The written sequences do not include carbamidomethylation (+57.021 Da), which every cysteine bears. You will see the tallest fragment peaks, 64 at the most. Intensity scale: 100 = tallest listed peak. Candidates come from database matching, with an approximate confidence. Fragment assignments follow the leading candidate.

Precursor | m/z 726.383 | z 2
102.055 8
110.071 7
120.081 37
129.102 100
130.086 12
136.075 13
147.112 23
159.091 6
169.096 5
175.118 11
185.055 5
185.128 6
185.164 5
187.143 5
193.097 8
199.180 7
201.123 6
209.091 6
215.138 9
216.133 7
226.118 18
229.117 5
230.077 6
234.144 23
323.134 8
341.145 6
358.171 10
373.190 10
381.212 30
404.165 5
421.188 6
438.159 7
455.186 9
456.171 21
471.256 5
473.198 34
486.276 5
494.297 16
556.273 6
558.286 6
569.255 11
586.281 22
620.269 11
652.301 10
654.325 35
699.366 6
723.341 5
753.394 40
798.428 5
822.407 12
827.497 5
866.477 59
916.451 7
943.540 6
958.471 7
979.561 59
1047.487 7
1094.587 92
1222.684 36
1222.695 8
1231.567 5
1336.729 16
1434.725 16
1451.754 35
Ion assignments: 129.102 (y1-H2O) | 1094.587 (y9) | 866.477 (y7) | 979.561 (y8) | 753.394 (y6) | 120.081 (imm(F)) | 1222.684 (y10) | 654.325 (y5) | 1451.754 (prec) | 473.198 (b4) | 381.212 (y3) | 234.144 (y2) | 147.112 (y1) | 586.281 (b5) | 456.171 (b4-NH3) | 494.297 (y4) | 1336.729 (y11) | 130.086 (y1-NH3) | 569.255 (b5-NH3) | 358.171 (b3) | 373.190 (int IVC) | 455.186 (b4-H2O) | 216.133 (y2-H2O) | 958.471 (b8) | 699.366 (b6) | 230.077 (b2) | 341.145 (b3-NH3) | 558.286 (a5) | 201.123 (int DL-CO) | 421.188 (int CLF) | 798.428 (b7) | 471.256 (int NKDL) | 229.117 (int DL) | 486.276 (int LIVC)
Top candidate: DNKDLIVCLFSK (confident, 99%)
Modified residues: only the fixed ones; Formula: C64H106N16O20S; Calculated monoisotopic mass: 1450.7490 Da; Explained intensity: 77%; Cleavages seen: 11 of 11; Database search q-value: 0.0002; From protein: Unconventional myosin-Id (MYO1D, O94832); Residues: 923-934; Order taken from the database: none

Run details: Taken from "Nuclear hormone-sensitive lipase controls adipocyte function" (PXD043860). Taxon: Homo sapiens. The digesting enzyme was trypsin. Which instrument? Q Exactive. These are deconvoluted peaks, so an ion of higher charge, the precursor included, can appear at its 1+ m/z.